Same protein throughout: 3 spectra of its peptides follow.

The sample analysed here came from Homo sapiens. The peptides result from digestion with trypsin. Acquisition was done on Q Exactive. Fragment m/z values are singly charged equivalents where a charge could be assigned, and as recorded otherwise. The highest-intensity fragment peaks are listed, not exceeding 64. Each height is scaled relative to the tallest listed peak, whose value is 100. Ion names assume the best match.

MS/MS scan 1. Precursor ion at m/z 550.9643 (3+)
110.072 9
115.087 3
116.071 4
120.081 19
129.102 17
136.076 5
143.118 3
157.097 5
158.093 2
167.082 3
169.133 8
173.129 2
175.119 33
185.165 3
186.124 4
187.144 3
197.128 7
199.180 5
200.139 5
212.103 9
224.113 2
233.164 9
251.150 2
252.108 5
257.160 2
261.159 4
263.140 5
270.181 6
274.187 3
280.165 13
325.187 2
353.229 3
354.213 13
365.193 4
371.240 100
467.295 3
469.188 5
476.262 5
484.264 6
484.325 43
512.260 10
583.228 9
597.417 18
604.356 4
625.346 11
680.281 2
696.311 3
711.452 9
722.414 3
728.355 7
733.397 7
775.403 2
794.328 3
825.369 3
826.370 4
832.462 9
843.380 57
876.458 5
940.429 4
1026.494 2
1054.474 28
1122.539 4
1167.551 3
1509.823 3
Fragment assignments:
110.07	imm(H)
120.08	imm(F)
158.09	y1-NH3
169.13	internal-PV-CO
175.12	y1
186.12	y3 2+
197.13	internal-PV
212.10	internal-PN
224.11	internal-NH-CO
233.16	a2
251.15	internal-HL
252.11	internal-NH
257.16	y2-NH3
261.16	b2
274.19	y2
325.19	internal-PNI
353.23	y3-H2O
354.21	y3-NH3
365.19	internal-INH
371.24	y3
467.30	y4-NH3
469.19	internal-HLCD
484.26	a4
484.33	y4
512.26	b4
625.35	b5
711.45	y6
728.36	b6
825.37	b7-H2O
843.38	b7
940.43	b8
1054.47	b9
1167.55	b10
Rank 1: FINHLCDPNIIPVR 99%

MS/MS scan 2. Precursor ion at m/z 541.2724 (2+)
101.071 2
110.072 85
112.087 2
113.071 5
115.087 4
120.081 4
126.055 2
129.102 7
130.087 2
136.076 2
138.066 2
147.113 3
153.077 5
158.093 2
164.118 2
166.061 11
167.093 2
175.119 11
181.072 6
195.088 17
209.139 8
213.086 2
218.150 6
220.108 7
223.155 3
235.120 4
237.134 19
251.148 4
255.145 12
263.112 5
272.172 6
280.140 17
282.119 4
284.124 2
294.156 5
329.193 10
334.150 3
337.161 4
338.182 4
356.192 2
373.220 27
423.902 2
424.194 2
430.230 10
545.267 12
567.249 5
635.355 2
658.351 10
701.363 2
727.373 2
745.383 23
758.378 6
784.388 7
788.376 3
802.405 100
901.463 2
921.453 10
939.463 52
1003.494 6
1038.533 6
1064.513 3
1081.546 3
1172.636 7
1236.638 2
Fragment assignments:
110.07	imm(H)
112.09	imm(R-NH3)
115.09	a1
158.09	y1-NH3
167.09	internal-HG-CO
175.12	y1
195.09	internal-HG
255.15	y2-NH3
272.17	y2
280.14	b2
282.12	internal-HGS
337.16	b3
356.19	y3-NH3
373.22	y3
424.19	b4
545.27	y5
658.35	y6
727.37	y7-H2O
745.38	y7
784.39	y8-H2O
802.41	y8
921.45	y9-H2O
939.46	y9
Rank 1: (+43.01)-VHGSLGDTPR 90%

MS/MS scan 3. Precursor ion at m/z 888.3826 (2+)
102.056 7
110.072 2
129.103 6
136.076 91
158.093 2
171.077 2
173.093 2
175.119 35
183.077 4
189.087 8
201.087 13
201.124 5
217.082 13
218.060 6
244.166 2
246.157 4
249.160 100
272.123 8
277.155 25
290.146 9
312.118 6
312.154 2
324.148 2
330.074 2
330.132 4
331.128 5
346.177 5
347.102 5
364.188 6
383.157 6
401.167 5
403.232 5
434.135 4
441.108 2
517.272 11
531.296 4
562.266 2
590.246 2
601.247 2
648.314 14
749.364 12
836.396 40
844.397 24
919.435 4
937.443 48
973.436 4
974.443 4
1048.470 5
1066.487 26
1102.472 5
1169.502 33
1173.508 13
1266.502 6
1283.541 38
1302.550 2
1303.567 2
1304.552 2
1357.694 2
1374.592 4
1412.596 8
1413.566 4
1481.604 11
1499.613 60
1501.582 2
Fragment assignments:
102.06	imm(E)
136.08	imm(Y)
158.09	y1-NH3
171.08	internal-TS-H2O
175.12	y1
189.09	internal-TS
201.12	internal-IS
217.08	internal-SE
218.06	internal-NC
249.16	a2
277.16	b2
290.15	y2
331.13	internal-SEN
346.18	b3-H2O
347.10	internal-ENC
364.19	b3
403.23	y3
434.14	internal-SENC
517.27	y4
590.25	b5-NH3
648.31	y5
749.36	y6
836.40	y7
919.44	y8-H2O
937.44	y8
1048.47	y9-H2O
1066.49	y9
1169.50	y10
1266.50	y11-NH3
1283.54	y11
1481.60	y13-H2O
1499.61	y13
Rank 1: YISENCETSTMNIDR 99%

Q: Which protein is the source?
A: Histone-lysine N-methyltransferase EHMT2 (EHMT2, Q96KQ7).

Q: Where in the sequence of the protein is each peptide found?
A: VHGSLGDTPR (37-46), YISENCETSTMNIDR (952-966), FINHLCDPNIIPVR (1110-1123).

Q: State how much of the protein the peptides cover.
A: Of the 1210 residues in the protein, the peptides cover 39, or 3%.